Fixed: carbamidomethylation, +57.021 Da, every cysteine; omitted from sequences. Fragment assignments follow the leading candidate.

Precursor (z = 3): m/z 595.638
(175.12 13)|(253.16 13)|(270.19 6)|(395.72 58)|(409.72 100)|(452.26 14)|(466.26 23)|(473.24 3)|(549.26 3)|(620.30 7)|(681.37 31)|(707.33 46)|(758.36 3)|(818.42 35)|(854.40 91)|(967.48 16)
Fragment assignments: {"b7++": 409.72, "y8": 854.40, "y7": 707.33, "b7": 818.42, "b6": 681.37, "b8++": 466.26, "y9": 967.48, "b2-NH3": 253.16, "y1": 175.12, "y6": 620.30, "b2": 270.19, "y5": 549.26, "y14++": 758.36}
Suggested sequence: IRPGQEHIFSASTGQ[Deamidated]R
Match probability: 95%
Lower-ranked matches: -
Monoisotopic mass: 1783.8965 Da
Backbone bonds with an ion: 8 of 15
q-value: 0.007
Measured neutral mass: 1783.892 Da
Order taken from the database: I1-R2, P3-E6, S12-Q15

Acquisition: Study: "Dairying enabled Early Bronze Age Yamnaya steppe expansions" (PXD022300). Sample conditions: organism: Homo sapiens; material: dental calculus (ancient). The digesting enzyme was trypsin. The measurements were made on Q Exactive HF.